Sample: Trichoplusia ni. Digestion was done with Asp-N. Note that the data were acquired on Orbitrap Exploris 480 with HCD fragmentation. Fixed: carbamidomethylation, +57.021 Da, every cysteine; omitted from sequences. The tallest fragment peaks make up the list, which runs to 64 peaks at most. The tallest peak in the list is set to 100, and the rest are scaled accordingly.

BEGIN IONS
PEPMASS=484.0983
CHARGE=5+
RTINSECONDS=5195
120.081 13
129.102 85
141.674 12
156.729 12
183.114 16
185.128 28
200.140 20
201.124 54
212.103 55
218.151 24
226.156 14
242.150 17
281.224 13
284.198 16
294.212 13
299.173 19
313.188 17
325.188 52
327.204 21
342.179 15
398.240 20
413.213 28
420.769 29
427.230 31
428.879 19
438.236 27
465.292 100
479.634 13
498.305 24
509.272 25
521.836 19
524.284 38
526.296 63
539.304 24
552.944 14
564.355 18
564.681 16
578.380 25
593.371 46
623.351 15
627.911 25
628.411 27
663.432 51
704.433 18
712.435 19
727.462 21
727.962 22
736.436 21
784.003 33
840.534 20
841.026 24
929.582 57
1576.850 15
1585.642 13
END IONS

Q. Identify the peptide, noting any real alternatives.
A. IAQGGVLPNIQAVLLPKKTEKKA
Confidence: 99%

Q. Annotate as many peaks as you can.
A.
y2	218.151
y6	704.433
y8	929.582
y8(2+)	465.292
y9(2+)	521.836
y10(2+)	578.380
y11(2+)	627.911
y12(2+)	663.432
y13(2+)	727.462
y14(2+)	784.003
y15(2+)	841.026
y16(3+)	593.371
b2	185.128
b3	313.188
b5	427.230
b6	526.296
b8	736.436
y2-H2O	200.140
y2-NH3	201.124
b6-NH3	509.272
a6	498.305
int. PN	212.103
int. PK	226.156
int. IQ	242.150
int. AVL	284.198
int. QAV	299.173
int. LPN	325.188
int. GGVL	327.204
int. QGGV	342.179
int. PNIQA	524.284
int. PNIQAV	623.351
int. PKKTEK	712.435
y11(2+) M+1	628.411
y13(2+) M+1	727.962